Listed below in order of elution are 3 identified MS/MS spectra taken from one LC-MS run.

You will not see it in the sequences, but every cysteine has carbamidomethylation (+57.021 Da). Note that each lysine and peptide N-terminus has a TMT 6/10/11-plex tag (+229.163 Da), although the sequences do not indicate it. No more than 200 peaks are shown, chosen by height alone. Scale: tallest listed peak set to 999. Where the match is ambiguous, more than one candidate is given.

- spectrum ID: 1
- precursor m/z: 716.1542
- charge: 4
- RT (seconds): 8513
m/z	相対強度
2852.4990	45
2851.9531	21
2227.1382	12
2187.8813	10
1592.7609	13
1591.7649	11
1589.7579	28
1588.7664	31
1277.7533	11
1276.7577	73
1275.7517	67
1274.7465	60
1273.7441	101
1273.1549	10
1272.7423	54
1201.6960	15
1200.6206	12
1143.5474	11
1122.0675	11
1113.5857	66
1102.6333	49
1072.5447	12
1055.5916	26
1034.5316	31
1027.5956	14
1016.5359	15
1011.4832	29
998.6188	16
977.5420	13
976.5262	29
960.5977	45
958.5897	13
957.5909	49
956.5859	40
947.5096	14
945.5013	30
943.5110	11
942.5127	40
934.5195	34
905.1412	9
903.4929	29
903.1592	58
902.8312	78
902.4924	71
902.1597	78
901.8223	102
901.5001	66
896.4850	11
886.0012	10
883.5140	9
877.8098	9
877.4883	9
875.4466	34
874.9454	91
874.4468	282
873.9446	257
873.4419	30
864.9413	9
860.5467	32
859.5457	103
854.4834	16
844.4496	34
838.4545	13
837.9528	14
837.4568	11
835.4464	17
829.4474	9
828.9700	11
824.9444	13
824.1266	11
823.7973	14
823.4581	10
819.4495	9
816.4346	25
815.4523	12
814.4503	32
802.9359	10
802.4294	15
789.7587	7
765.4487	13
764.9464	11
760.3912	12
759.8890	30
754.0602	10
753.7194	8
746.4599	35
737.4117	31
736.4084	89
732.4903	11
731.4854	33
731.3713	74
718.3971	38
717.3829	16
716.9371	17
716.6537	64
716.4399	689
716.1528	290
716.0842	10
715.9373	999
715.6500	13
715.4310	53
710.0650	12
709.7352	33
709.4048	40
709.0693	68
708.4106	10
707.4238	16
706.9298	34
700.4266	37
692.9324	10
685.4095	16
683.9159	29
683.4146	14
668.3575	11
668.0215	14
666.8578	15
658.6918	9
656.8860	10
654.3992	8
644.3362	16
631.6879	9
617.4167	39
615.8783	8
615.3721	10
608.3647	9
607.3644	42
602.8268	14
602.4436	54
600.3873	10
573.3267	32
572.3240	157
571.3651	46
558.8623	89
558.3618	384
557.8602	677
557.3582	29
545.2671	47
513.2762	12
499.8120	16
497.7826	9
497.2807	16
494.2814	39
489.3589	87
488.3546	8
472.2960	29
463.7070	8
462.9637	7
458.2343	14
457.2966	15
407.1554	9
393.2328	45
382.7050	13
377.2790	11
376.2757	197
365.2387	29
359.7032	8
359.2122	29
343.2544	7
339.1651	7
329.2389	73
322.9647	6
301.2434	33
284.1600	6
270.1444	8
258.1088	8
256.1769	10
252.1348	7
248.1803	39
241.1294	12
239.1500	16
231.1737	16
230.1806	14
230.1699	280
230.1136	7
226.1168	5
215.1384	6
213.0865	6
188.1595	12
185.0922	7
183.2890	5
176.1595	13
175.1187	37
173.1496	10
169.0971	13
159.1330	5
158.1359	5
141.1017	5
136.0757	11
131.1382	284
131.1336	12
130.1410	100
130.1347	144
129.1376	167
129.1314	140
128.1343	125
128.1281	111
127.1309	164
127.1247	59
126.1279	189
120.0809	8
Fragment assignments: 557.8602 is y7(2+) | 558.3618 is y7(2+)+i | 131.1382 is tag reporter | 874.4468 is b13(2+)+i | 230.1699 is cleaved tag | 873.9446 is b13(2+) | 376.2757 is y1 | 126.1279 is tag reporter | 129.1376 is tag reporter | 127.1309 is tag reporter | 130.1347 is tag reporter | 129.1314 is tag reporter | 128.1343 is tag reporter | 128.1281 is tag reporter | 859.5457 is y5 | 130.1410 is tag reporter | 874.9454 is b13(2+)+2i | 558.8623 is y7(2+)+2i | 736.4084 is b4 | 489.3589 is y2 | 709.0693 is y16(3+) | 127.1247 is tag reporter | 602.4436 is y3 | 393.2328 is b1 | 607.3644 is b3 | 709.4048 is y16(3+)+i | 494.2814 is b2 | 718.3971 is b4-H2O | 700.4266 is y10(2+) | 934.5195 is y14(2+) | 875.4466 is b13(2+)+3i | 709.7352 is y16(3+)+2i | 731.4854 is y4 | 860.5467 is y5+i | 737.4117 is b4+i | 759.8890 is b11(2+) | 976.5262 is b6-NH3 | 365.2387 is a1 | 816.4346 is b12(2+) | 499.8120 is y6-NH3(2+) | 998.6188 is y6-NH3 | 231.1737 is cleaved tag+i | 497.2807 is b6(2+) | 666.8578 is b9(2+) | 668.0215 is b15(3+) | 602.8268 is b8(2+) | 823.7973 is y19(3+)+i | 838.4545 is b5+i | 765.4487 is y11(2+)+i | 513.2762 is int(VRQE) | 760.3912 is b11(2+)+i | 131.1336 is tag reporter | 710.0650 is y16(3+)+3i | 828.9700 is y12(2+) | 837.4568 is b5 | 136.0757 is Imm-Y | 377.2790 is y1+i | 732.4903 is y4+i | 764.9464 is y11(2+) | 668.3575 is b15(3+)+i | 824.1266 is y19(3+)+2i | 256.1769 is int(VR) | 708.4106 is a4 | 886.0012 is y13(2+) | 615.3721 is y8(2+) | 823.4581 is y19(3+) | 754.0602 is b17(3+)+i | 819.4495 is b5-H2O | 877.4883 is y13-NH3(2+) | 864.9413 is b13-H2O(2+) | 608.3647 is b3+i | 497.7826 is b6(2+)+i | 753.7194 is b17(3+) | 258.1088 is int(QE) | 615.8783 is y8(2+)+i | 230.1136 is int(QE-CO) | 215.1384 is int(TL)
Possible identities:
#1 YTLETRPNQEGIDVRQELLK as its M+1 isotope [secure]
PTMs: only the fixed ones
Chemical formula: C120[13C]8H212N32[15N]2O39
Share of listed intensity explained: 50%
Bonds covered: 18 of 19
Species: Homo sapiens

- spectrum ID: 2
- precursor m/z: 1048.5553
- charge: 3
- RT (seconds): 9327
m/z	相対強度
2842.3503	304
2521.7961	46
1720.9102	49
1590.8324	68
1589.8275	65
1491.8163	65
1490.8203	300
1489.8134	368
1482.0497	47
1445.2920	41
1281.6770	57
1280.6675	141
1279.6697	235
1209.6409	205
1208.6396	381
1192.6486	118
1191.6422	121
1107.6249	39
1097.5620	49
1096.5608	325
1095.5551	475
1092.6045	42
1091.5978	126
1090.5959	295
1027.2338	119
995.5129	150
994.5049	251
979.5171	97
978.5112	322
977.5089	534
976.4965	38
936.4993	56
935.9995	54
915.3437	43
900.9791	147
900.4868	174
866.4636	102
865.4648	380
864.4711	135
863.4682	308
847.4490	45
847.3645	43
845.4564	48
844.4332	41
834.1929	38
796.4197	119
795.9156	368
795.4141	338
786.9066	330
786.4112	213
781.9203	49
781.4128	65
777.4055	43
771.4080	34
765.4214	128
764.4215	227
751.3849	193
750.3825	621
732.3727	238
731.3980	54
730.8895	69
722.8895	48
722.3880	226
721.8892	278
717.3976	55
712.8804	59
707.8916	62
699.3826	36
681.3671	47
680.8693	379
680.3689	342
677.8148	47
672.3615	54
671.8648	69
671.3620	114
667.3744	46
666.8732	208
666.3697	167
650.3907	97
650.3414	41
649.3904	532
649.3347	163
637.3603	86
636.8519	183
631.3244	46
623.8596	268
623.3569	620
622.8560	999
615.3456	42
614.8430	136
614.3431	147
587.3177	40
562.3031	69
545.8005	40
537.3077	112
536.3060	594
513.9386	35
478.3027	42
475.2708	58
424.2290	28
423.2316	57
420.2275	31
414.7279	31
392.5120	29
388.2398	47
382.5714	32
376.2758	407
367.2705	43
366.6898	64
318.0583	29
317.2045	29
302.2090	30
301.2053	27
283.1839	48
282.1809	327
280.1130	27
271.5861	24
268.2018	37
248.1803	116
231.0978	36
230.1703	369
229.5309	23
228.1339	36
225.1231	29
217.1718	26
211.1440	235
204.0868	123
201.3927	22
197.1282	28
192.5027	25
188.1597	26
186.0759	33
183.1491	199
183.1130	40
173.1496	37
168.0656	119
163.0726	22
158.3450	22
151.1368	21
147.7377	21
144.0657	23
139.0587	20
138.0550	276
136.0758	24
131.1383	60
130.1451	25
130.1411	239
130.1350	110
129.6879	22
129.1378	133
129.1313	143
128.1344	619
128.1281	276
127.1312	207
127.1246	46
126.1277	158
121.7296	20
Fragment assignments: 750.3825 is b6 | 128.1344 is tag reporter | 536.3060 is y2 | 977.5089 is b8 | 649.3904 is y3 | 1095.5551 is y7 | 376.2758 is y1 | 1208.6396 is y8 | 865.4648 is y5 | 230.1703 is cleaved tag | 1489.8134 is y11 | 282.1809 is int(PLA) | 1096.5608 is y7+i | 978.5112 is b8+i | 863.4682 is b7 | 1490.8203 is y11+i | 1090.5959 is b9 | 128.1281 is tag reporter | 994.5049 is y6 | 130.1411 is tag reporter | 732.3727 is b6-H2O | 211.1440 is int(PL) | 1279.6697 is y9 | 764.4215 is y4 | 722.3880 is a6 | 127.1312 is tag reporter | 1209.6409 is y8+i | 183.1491 is int(PL-CO) | 751.3849 is b6+i | 649.3347 is b5 | 126.1277 is tag reporter | 995.5129 is y6+i | 129.1313 is tag reporter | 1280.6675 is y9+i | 864.4711 is b7+i | 129.1378 is tag reporter | 765.4214 is y4+i | 1091.5978 is b9+i | 537.3077 is y2+i | 130.1350 is tag reporter | 866.4636 is y5+i | 979.5171 is b8+2i | 650.3907 is y3+i | 562.3031 is b4 | 1590.8324 is b14-CH4SO+i | 1491.8163 is y11+2i | 1589.8275 is b14-CH4SO | 131.1383 is tag reporter | 475.2708 is b3 | 1281.6770 is y9+2i | 1097.5620 is y7+2i | 845.4564 is b7-H2O | 283.1839 is int(PLA)+i | 388.2398 is b2 | 631.3244 is b5-H2O | 127.1246 is tag reporter | 847.4490 is y5-H2O | 1092.6045 is b9+2i | 650.3414 is b5+i | 976.4965 is y6-H2O | 228.1339 is int(IN) | 231.0978 is int(TE) | 317.2045 is b1 | 424.2290 is y5-H2O(2+) | 130.1451 is tag reporter
Possible identities:
#1 SASSSTINLM(+15.99)VSTEPLALTETDICK as its M+1 isotope [probable]
PTMs: oxidation on M10
Chemical formula: C127[13C]8H230N30[15N]2O48S2
Share of listed intensity explained: 58%
Bonds covered: 19 of 24
Species: Homo sapiens

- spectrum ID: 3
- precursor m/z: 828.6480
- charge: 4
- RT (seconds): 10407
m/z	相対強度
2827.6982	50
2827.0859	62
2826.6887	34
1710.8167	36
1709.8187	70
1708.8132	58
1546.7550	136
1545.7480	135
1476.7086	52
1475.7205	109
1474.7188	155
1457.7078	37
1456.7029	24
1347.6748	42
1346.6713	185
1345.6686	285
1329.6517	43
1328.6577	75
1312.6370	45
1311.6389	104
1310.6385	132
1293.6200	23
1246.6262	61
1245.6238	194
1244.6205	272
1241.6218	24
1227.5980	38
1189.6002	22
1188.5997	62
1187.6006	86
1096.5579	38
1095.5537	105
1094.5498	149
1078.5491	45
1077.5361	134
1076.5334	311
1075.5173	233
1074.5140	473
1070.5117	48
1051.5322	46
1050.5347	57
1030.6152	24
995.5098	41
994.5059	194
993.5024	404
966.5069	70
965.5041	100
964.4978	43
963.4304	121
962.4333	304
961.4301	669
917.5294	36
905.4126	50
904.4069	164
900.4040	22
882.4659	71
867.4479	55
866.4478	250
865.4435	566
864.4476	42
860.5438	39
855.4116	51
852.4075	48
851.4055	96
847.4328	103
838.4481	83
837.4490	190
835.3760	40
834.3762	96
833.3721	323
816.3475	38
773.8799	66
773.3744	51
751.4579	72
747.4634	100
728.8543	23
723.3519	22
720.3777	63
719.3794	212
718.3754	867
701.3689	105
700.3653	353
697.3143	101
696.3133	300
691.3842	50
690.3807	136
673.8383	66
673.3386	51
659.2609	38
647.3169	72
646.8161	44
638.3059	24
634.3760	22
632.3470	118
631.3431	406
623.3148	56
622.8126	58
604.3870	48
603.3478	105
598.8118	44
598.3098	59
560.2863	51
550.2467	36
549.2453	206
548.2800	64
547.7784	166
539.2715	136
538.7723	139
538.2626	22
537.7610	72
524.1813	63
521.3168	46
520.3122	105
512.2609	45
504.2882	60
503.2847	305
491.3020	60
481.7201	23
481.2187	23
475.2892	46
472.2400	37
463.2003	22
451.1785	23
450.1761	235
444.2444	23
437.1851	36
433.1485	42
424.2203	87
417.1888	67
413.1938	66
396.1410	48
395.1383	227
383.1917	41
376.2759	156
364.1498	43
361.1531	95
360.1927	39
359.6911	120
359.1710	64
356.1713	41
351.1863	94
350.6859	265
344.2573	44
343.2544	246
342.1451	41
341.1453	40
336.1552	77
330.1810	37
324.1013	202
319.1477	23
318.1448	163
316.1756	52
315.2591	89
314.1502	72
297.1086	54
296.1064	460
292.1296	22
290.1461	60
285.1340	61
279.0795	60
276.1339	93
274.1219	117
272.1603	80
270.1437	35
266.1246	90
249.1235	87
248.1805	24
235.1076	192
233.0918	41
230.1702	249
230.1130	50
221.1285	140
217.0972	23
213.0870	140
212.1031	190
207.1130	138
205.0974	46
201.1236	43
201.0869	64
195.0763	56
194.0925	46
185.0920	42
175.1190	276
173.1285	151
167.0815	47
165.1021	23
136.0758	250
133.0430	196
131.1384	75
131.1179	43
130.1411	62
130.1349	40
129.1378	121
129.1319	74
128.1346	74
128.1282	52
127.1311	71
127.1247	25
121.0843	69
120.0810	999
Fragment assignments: 120.0810 is Imm-F | 718.3754 is b4 | 961.4301 is y8 | 865.4435 is b5 | 1074.5140 is y9 | 296.1064 is int(CY-CO) | 631.3431 is b3 | 993.5024 is b6 | 700.3653 is b4-H2O | 833.3721 is y6 | 1076.5334 is b7-H2O | 503.2847 is b2 | 962.4333 is y8+i | 696.3133 is y5 | 1345.6686 is y12 | 175.1190 is y1 | 1244.6205 is y11 | 136.0758 is Imm-Y | 866.4478 is b5+i | 230.1702 is cleaved tag | 343.2544 is b1 | 450.1761 is y3 | 1075.5173 is y9+i | 395.1383 is int(CYA) | 719.3794 is b4+i | 549.2453 is y4 | 324.1013 is int(CY) | 133.0430 is Imm-C(cam) | 994.5059 is b6+i | 1245.6238 is y11+i | 235.1076 is int(SF) | 212.1031 is int(QT-H2O) | 837.4490 is a5 | 1346.6713 is y12+i | 904.4069 is y7 | 318.1448 is int(TFS-H2O) | 1474.7188 is y13 | 173.1285 is int(SI-CO) | 1094.5498 is b7 | 221.1285 is int(TF-CO) | 207.1130 is int(SF-CO) | 1546.7550 is y14+i | 690.3807 is a4 | 1545.7480 is y14 | 1077.5361 is b7-H2O+i | 1310.6385 is b9-H2O | 129.1378 is tag reporter | 963.4304 is y8+2i | 632.3470 is b3+i | 274.1219 is int(IC) | 1475.7205 is y13+i | 701.3689 is b4-H2O+i | 603.3478 is a3 | 1095.5537 is b7+i | 1311.6389 is b9-H2O+i | 847.4328 is b5-H2O | 697.3143 is y5+i | 965.5041 is a6 | 834.3762 is y6+i | 361.1531 is int(SIC) | 276.1339 is int(FQ) | 266.1246 is int(GAH) | 315.2591 is a1 | 249.1235 is int(TF) | 1187.6006 is y10 | 838.4481 is a5+i | 272.1603 is int(TGL) | 336.1552 is int(TFS) | 131.1384 is tag reporter | 1328.6577 is b9 | 129.1319 is tag reporter | 128.1346 is tag reporter | 537.7610 is y9(2+) | 127.1311 is tag reporter | 966.5069 is a6+i | 1709.8187 is y15+i | 121.0843 is Imm-F+i | 417.1888 is y6(2+) | 673.8383 is y12(2+)+i | 413.1938 is int(GAHF) | 773.8799 is y14(2+)+i | 201.0869 is int(AE) | 524.1813 is int(CYAE) | 720.3777 is b4+2i | 130.1411 is tag reporter | 1188.5997 is y10+i | 285.1340 is int(HF) | 1246.6262 is y11+2i | 290.1461 is y2 | 504.2882 is b2+i | 622.8126 is y11(2+) | 1708.8132 is y15 | 623.3148 is y11(2+)+i | 867.4479 is b5+2i | 297.1086 is int(CY-CO)+i | 128.1282 is tag reporter | 773.3744 is y14(2+) | 673.3386 is y12(2+) | 691.3842 is a4+i | 230.1130 is int(QT) | 905.4126 is y7+i | 396.1410 is int(CYA)+i | 475.2892 is a2 | 1078.5491 is b7-H2O+2i | 1312.6370 is b9-H2O+2i | 344.2573 is b1+i | 364.1498 is int(YAE) | 201.1236 is int(SI) | 1329.6517 is b9+i | 433.1485 is y3-NH3 | 1347.6748 is y12+2i | 995.5098 is b6+2i | 356.1713 is int(AHF) | 130.1349 is tag reporter | 835.3760 is y6+2i | 816.3475 is y6-NH3 | 1227.5980 is y11-NH3 | 1096.5579 is b7+2i | 1457.7078 is y13-H2O+i | 550.2467 is y4+i | 437.1851 is int(ICY) | 1710.8167 is y15+2i | 127.1247 is tag reporter | 1241.6218 is b8 | 1456.7029 is y13-H2O | 451.1785 is y3+i | 481.7201 is y8(2+)+i | 217.0972 is int(SF-H2O) | 319.1477 is int(TFS-H2O)+i | 481.2187 is y8(2+) | 728.8543 is y13-H2O(2+) | 538.2626 is y9(2+)+i | 1189.6002 is y10+2i
Possible identities:
#1 LCQSFQTFSICYAETGLLGAHFVCDR as its M+2 isotope [secure]
PTMs: only the fixed ones
Chemical formula: C143[13C]4H222N37[15N]O43S3
Share of listed intensity explained: 82%
Bonds covered: 24 of 25
Species: Homo sapiens

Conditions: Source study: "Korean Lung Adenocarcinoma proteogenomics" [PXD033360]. The origin of the sample is Homo sapiens. Sample conditions: material: lung tissue; clinical group: never-smoker lung adenocarcinoma without EGFR or ALK alteration; extract: tryptic peptides, high-pH reversed-phase fraction, global proteome; fraction: 15. Peptides were generated by digestion with trypsin. Fragmentation: HCD; instrument: Q Exactive.